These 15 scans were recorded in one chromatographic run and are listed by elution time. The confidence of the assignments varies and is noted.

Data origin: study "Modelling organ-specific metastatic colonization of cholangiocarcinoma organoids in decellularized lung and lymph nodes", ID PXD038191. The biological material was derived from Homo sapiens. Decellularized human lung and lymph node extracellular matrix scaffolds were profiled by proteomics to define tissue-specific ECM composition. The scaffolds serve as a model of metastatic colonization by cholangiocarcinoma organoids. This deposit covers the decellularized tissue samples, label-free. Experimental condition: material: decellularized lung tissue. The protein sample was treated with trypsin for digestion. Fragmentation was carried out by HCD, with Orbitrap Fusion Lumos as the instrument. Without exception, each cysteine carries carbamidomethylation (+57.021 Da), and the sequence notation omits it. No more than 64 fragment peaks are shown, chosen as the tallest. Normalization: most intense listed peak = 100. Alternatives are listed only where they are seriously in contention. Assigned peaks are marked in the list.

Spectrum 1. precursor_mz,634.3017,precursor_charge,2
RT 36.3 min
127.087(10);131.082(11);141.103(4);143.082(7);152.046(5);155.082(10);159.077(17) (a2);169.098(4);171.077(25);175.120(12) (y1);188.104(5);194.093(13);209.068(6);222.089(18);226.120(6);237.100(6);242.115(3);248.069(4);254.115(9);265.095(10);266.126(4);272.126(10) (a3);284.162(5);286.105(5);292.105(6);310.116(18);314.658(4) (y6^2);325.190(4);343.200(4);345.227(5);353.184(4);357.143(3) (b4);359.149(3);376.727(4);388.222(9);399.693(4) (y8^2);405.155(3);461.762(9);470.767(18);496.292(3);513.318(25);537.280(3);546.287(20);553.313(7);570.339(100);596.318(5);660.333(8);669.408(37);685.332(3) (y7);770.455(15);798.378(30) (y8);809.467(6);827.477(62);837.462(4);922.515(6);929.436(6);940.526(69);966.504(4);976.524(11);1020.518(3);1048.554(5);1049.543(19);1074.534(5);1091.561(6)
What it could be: {"GEP(ox)GLP(ox)GPP(ox)GEGR": 0.35}

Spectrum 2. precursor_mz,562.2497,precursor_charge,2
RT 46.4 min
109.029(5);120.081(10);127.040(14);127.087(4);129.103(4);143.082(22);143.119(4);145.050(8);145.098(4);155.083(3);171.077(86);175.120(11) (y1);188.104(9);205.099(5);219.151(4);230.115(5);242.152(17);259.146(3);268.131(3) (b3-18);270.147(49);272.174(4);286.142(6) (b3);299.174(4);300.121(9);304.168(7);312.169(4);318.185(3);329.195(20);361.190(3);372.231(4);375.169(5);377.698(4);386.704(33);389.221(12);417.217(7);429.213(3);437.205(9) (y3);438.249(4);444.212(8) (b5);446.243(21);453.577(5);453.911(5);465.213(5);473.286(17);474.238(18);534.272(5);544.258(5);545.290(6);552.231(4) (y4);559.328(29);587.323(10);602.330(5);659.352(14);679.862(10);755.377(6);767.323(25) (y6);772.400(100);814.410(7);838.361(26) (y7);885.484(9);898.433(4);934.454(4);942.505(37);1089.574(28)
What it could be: {"GDIASQN(deam)MMR": 0.80}

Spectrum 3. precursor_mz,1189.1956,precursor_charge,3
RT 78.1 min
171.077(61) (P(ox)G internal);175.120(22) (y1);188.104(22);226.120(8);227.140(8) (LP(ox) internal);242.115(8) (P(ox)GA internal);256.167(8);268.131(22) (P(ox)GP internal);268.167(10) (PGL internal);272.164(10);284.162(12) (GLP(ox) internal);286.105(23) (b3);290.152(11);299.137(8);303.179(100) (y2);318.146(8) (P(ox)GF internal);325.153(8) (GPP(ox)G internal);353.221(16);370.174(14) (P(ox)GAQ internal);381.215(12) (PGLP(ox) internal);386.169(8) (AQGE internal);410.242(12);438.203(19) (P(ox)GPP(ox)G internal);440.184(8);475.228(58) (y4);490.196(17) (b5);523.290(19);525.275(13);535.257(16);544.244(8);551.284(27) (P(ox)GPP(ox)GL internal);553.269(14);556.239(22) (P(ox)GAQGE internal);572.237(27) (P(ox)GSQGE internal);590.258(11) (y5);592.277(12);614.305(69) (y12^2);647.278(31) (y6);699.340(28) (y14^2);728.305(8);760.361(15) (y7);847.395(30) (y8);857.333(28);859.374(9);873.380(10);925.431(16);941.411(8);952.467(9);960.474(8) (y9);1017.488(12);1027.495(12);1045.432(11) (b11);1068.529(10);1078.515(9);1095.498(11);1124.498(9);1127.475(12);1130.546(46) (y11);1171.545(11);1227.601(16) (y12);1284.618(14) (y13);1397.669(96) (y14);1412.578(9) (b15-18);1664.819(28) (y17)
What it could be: {"GDP(ox)GFP(ox)GAQGEP(ox)GSQGEP(ox)GDPGLP(ox)GPP(ox)GLSIGDGDQR": 0.60, "GDP(ox)GFP(ox)GAQGEP(ox)GSQGEPGDP(ox)GLP(ox)GPP(ox)GLSIGDGDQR": 0.10}
The peaks do not settle the modification site.

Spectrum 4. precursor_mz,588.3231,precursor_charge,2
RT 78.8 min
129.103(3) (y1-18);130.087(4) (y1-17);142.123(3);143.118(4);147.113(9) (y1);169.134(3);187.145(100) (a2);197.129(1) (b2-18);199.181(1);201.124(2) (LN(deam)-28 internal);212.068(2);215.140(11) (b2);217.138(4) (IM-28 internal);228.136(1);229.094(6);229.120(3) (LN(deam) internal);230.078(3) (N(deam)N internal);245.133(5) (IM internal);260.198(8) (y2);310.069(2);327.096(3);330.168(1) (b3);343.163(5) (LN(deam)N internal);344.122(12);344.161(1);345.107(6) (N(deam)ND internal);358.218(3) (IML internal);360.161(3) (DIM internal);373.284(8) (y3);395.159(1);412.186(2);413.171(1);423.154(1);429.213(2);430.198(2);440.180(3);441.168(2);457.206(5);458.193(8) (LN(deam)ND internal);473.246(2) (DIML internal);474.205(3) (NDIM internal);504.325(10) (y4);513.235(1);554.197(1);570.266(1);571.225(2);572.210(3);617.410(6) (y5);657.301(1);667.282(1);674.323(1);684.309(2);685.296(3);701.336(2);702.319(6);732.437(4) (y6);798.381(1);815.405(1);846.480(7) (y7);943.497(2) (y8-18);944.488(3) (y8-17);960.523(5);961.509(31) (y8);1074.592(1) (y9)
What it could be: {"TLN(deam)NDIMLIK": 0.99}
Modified residues: deamidation on N3
Cleavages seen: 9 of 9
Residues the ladder does not order: none

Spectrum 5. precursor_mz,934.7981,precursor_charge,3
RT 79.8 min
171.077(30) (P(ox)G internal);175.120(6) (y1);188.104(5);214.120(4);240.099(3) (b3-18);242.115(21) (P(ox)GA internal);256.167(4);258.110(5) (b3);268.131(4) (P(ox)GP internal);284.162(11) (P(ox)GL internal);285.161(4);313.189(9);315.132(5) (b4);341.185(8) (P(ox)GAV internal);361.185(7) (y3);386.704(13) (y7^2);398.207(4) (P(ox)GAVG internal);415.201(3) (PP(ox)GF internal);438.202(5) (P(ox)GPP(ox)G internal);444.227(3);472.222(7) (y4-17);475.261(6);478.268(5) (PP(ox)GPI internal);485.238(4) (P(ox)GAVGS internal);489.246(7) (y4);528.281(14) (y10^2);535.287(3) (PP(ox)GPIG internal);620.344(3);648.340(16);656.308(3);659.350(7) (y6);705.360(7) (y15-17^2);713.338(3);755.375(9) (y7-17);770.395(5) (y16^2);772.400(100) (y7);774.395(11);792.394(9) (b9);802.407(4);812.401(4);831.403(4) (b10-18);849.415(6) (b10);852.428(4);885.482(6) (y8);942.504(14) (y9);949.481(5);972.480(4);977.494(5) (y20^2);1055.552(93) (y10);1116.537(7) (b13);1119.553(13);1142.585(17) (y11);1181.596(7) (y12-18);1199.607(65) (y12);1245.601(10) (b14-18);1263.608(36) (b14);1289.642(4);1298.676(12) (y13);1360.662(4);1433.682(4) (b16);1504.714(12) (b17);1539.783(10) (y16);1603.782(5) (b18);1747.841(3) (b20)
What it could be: {"GSP(ox)GPP(ox)GPIGPP(ox)GFP(ox)GAVGSP(ox)GLP(ox)GLQGER": 0.60}

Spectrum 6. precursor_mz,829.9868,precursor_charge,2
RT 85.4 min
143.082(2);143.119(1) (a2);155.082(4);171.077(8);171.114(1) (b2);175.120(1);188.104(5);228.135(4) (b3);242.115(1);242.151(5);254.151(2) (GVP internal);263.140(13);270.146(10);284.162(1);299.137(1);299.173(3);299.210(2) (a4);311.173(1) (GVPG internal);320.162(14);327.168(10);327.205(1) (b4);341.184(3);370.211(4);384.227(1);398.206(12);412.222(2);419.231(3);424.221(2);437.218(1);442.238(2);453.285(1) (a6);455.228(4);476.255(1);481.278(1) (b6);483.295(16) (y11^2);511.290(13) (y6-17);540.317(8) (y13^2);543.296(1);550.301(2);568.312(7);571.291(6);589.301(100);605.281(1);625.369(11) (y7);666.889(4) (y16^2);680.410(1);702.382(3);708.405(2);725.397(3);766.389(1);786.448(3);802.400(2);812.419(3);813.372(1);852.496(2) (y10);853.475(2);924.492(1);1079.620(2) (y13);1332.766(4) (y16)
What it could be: {"GLGVPGVGGLGGIPPAAAAK": 0.70}

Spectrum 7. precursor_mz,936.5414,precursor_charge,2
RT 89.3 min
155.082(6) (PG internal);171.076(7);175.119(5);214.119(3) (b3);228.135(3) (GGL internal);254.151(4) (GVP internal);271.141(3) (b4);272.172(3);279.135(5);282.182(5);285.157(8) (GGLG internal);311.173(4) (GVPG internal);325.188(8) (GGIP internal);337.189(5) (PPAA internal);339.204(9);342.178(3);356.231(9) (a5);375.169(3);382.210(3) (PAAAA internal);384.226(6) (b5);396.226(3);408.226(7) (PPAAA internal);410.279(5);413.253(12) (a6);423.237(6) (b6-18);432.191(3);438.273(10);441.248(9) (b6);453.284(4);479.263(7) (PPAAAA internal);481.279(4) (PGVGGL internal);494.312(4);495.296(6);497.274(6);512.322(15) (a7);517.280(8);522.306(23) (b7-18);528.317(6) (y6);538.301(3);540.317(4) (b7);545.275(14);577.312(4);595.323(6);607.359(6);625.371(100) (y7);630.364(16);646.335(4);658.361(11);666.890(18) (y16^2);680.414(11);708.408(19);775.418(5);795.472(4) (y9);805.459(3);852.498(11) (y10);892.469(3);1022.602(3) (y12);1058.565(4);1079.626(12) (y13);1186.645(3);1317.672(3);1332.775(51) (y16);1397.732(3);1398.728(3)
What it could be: {"GVGGLGVPGVGGLGGIPPAAAAK": 0.99}
Modified residues: none
Cleavages seen: 11 of 22
Species: Homo sapiens
Residues the ladder does not order: G1-G3, P8-V10, G12-L13, G15-I16, P18-K23

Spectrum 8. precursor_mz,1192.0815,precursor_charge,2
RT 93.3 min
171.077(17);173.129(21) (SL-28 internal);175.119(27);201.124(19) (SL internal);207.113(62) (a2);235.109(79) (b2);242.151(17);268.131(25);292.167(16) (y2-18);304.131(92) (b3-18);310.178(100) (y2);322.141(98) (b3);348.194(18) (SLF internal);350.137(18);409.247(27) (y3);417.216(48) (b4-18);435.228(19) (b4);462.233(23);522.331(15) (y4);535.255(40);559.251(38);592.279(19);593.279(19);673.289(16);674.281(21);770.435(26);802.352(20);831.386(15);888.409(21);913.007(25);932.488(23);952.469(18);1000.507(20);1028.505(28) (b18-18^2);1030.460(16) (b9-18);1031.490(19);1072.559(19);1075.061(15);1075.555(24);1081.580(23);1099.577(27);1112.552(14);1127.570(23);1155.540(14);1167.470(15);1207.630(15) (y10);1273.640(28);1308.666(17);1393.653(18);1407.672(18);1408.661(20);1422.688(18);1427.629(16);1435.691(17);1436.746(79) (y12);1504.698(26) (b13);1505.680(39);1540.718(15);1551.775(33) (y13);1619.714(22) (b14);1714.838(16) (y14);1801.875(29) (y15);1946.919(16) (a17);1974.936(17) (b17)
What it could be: {"AYSLFSYN(deam)TQGRDN(deam)ELLVYK": 0.98}
Modified residues: deamidation on N8 and deamidation on N14
Cleavages seen: 13 of 19
Species: Homo sapiens
Residues the ladder does not order: A1-Y2, T9-Q10, G11-D13, E15-L16, Y19-K20

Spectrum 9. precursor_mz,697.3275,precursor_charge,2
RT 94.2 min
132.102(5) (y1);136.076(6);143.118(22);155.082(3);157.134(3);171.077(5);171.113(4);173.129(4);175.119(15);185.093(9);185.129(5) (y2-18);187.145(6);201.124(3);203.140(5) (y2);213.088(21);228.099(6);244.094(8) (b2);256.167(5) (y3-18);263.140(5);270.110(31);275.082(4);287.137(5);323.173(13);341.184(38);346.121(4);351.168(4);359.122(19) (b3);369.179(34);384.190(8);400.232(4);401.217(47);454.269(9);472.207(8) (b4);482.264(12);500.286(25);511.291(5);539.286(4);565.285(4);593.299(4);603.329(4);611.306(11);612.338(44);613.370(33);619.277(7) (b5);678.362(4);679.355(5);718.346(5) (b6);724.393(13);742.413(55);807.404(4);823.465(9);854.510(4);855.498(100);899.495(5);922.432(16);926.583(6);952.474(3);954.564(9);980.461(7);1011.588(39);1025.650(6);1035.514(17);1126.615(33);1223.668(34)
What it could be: {"DQDLFVQNCAAL": 0.90}
Modified residues: only the fixed ones
Cleavages seen: 7 of 11
Species: Homo sapiens
Residues the ladder does not order: D1-Q2, Q7-A10

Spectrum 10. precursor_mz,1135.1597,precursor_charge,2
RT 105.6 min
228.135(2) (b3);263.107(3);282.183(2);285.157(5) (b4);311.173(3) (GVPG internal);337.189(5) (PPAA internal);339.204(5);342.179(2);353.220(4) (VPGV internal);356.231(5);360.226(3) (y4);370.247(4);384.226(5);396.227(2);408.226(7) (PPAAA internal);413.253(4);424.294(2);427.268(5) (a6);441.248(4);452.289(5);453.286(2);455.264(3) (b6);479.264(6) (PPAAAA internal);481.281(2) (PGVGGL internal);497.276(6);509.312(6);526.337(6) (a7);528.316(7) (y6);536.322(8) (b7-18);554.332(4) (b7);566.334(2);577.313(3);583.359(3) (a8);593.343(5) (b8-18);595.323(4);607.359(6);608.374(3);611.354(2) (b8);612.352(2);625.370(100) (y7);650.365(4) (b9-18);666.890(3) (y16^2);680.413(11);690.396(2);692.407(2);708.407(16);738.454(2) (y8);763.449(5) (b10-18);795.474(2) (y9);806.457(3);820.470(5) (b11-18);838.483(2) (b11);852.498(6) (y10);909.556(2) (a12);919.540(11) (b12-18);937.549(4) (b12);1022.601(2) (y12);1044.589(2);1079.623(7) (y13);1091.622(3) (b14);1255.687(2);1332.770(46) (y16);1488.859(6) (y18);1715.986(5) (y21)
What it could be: {"GLGGLGVGGLGVPGVGGLGGIPPAAAAK": 0.99}
Modified residues: none
Cleavages seen: 17 of 27
Species: Homo sapiens
Residues the ladder does not order: G1-G3, L5-G6, G9-L10, P13-G14, G17-L18, P23-A24, A25-K28

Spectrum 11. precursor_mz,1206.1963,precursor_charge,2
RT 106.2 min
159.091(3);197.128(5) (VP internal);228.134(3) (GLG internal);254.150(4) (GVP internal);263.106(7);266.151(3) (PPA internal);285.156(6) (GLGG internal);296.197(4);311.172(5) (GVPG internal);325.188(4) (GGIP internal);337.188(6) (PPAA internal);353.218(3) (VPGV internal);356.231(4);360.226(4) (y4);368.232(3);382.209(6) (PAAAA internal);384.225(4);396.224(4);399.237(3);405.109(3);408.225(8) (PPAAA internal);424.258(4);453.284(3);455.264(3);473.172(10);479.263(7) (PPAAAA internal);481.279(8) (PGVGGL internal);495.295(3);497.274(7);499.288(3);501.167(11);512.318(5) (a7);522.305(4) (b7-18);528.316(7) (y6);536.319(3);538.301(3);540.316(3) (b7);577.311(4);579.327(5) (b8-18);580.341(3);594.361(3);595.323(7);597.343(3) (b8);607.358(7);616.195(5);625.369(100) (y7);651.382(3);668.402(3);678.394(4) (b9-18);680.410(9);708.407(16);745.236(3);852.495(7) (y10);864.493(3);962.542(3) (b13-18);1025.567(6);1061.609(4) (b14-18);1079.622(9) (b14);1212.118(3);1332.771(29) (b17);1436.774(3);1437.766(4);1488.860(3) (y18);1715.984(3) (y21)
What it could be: {"AAGLGGLGVGGLGVPGVGGLGGIPPAAAAK": 0.90}
Modified residues: none
Cleavages seen: 10 of 29
Species: Homo sapiens
Residues the ladder does not order: A1-L7, G10-L12, G13-V14, P15-V17, G18-L20, G21-I23, P25-A26, A27-K30

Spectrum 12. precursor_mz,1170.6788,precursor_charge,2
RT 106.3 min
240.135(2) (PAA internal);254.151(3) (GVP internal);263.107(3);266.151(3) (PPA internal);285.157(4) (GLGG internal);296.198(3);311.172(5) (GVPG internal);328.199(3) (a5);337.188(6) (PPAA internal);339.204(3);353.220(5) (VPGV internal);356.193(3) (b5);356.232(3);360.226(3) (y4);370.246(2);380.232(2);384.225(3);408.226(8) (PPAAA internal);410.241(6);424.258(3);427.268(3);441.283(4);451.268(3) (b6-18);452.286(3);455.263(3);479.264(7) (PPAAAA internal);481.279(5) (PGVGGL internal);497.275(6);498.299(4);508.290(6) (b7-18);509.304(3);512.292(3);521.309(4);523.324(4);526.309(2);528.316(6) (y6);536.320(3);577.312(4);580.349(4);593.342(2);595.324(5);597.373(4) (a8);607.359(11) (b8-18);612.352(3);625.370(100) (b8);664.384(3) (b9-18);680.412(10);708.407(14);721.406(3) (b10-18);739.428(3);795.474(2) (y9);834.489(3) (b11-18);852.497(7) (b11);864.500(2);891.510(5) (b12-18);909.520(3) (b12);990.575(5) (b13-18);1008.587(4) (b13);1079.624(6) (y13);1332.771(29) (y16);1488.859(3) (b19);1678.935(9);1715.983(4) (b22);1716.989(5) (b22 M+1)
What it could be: {"AGLGGLGVGGLGVPGVGGLGGIPPAAAAK": 0.90}
Modified residues: none
Cleavages seen: 11 of 28
Species: Homo sapiens
Residues the ladder does not order: A1-G5, L6-V8, G9-L11, P14-V16, G17-L19, G21-I22, P24-A25, A26-K29

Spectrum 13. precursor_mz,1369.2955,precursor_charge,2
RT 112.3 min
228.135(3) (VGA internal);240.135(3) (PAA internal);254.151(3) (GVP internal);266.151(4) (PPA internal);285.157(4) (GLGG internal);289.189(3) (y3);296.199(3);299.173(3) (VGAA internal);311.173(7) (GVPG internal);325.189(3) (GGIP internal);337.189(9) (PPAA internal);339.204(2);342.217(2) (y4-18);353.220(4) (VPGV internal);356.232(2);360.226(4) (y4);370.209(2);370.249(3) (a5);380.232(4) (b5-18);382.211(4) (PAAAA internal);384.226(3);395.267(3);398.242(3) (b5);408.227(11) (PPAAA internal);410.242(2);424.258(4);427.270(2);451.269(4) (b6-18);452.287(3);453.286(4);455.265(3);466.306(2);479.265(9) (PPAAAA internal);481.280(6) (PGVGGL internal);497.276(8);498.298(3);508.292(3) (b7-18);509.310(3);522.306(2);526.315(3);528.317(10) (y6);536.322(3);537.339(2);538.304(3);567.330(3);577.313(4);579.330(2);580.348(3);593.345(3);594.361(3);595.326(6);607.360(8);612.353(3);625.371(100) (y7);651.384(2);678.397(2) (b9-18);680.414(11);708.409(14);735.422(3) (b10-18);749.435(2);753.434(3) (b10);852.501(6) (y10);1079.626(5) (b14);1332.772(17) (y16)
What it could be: {"GLVGAAGLGGLGVGGLGVPGVGGLGGIPPAAAAK": 0.90}
Modified residues: none
Cleavages seen: 9 of 33
Species: Homo sapiens
Residues the ladder does not order: G1-A5, A6-G10, L11-G14, G15-V18, P19-L24, G25-I27, P29-A30, A32-K34

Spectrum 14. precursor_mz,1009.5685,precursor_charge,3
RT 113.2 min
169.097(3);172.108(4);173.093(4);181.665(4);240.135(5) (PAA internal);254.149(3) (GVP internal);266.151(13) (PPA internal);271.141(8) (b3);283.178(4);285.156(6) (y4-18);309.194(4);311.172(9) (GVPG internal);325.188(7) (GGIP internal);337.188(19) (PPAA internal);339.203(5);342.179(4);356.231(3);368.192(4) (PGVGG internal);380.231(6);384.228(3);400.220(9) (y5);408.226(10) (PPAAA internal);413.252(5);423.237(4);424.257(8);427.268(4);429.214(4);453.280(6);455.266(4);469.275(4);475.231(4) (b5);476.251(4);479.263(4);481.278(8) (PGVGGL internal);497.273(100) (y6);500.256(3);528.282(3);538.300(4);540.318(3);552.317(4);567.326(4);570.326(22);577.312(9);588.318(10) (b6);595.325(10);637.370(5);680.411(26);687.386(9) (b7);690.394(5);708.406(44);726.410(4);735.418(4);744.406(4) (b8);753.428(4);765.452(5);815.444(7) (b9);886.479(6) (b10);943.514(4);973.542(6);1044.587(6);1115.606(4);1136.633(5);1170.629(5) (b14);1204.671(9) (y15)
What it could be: {"AAQFGLVGAAGLGGLGVGGLGVPGVGGLGGIPPAAAA": 0.90}
Modified residues: none
Cleavages seen: 11 of 36
Species: Homo sapiens
Residues the ladder does not order: A1-Q3, F4-G5, G11-G14, L15-V22, P23-I31, P33-A37

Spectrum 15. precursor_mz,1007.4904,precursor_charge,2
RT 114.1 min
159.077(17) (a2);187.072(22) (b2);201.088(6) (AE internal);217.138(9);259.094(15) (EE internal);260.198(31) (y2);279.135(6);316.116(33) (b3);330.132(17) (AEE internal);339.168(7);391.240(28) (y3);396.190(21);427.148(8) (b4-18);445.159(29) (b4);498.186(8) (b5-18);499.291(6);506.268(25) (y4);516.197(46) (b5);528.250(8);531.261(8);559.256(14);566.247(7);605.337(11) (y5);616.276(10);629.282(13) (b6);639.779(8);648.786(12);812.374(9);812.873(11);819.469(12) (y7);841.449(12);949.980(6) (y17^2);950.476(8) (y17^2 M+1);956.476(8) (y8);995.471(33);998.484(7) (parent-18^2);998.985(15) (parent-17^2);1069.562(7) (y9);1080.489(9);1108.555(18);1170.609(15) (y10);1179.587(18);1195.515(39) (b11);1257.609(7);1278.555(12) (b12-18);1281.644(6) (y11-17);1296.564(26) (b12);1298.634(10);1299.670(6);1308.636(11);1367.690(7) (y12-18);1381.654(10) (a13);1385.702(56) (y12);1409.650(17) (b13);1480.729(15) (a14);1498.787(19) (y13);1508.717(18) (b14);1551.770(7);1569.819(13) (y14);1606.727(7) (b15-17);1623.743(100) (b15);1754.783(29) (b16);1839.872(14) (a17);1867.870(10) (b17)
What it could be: {"DAEEAISQTIDTIVDMIK with a sodium ion in place of a proton (+21.982 Da); the site is not settled": 0.90}
Species: Homo sapiens